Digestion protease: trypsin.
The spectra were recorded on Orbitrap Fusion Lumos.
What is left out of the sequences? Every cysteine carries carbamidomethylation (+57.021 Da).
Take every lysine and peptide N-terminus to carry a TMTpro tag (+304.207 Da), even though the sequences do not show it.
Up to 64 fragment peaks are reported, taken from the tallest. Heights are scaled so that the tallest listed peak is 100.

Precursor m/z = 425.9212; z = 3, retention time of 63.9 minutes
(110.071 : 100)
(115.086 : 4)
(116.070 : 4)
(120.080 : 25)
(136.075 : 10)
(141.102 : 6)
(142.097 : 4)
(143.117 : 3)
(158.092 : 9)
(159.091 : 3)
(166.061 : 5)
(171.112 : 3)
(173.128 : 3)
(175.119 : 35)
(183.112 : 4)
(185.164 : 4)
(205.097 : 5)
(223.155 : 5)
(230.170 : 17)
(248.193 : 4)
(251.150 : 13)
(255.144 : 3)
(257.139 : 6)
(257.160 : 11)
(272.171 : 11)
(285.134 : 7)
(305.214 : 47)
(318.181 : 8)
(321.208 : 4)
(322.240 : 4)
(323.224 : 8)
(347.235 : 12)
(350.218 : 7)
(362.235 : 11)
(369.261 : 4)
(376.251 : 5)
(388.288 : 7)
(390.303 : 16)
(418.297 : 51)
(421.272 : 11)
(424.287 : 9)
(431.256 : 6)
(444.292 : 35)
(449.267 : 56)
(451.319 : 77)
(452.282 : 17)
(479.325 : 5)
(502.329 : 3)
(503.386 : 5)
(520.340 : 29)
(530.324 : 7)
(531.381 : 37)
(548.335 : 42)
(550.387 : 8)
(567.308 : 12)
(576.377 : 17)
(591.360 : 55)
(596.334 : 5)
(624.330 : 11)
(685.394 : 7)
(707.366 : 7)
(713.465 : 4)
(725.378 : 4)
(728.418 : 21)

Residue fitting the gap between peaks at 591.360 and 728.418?
Peak-to-peak difference 137.058; matches histidine (H), residue mass 137.059.

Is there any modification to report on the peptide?
No modifications to list.

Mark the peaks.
{"175.119": "y1 +R", "444.292": "y4 +GLV", "591.360": "y5 +F", "728.418": "y6 +H", "362.235": "b1 +G", "449.267": "b2 +S", "548.335": "b3 +V", "685.394": "b4 +H", "158.092": "y1-NH3", "257.160": "y2-NH3", "369.261": "y3-H2O", "431.256": "b2-H2O", "530.324": "b3-H2O", "421.272": "a2", "520.340": "a3", "143.117": "internal GL-CO", "171.112": "internal GL", "205.097": "internal FG", "257.139": "internal HF-CO", "285.134": "internal HF", "318.181": "internal FGL", "110.071": "immonium H", "120.080": "immonium F", "305.214": "whole tag"}

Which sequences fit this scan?
GSVHFGLVR
Reliability: 99%

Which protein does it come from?
(E3-independent) E2 ubiquitin-conjugating enzyme UBE2O (Ube2o, Q6ZPJ3), residues 67 to 75.

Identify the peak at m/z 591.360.
The peak at m/z 591.360 is assigned to y5, which represents the last 5 residues (FGLVR), charge 1+.

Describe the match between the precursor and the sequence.
Computed m/z 425.9213, giving -0.2 ppm error.